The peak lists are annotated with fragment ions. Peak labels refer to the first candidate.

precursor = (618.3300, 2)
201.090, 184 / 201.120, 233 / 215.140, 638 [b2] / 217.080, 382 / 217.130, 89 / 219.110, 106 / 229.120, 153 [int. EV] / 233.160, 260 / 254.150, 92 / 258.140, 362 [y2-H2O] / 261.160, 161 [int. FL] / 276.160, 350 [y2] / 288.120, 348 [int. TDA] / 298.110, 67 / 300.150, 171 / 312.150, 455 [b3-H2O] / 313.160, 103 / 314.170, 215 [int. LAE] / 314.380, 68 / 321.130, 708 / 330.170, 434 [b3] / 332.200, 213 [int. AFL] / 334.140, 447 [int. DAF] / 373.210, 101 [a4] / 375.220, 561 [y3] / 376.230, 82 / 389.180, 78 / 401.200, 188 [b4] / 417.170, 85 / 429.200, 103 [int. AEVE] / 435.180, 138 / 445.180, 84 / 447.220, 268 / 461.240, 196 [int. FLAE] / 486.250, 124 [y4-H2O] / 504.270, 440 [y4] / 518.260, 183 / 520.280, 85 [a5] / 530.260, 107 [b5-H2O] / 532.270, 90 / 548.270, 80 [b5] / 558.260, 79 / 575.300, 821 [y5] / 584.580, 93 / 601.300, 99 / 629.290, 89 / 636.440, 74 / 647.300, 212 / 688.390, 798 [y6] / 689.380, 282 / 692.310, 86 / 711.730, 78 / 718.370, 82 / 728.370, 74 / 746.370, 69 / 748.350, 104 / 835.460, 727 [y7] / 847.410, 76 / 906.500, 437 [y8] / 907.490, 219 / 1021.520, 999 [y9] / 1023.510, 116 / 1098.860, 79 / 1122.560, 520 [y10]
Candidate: LTDAFLAEVEK, very high
PTMs: none
Theoretical neutral mass: 1234.6445 Da
Share of listed intensity explained: 65%
Backbone bonds with an ion: 9 of 10
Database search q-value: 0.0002
Measured neutral mass: 1234.645 Da
Peptide ends: one end was not made by the enzyme
Order taken from the database: E10-K11

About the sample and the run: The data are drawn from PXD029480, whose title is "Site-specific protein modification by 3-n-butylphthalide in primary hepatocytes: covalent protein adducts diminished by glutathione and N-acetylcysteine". The sample is from Rattus norvegicus. Digested with trypsin. Instrument = Q Exactive HF-X.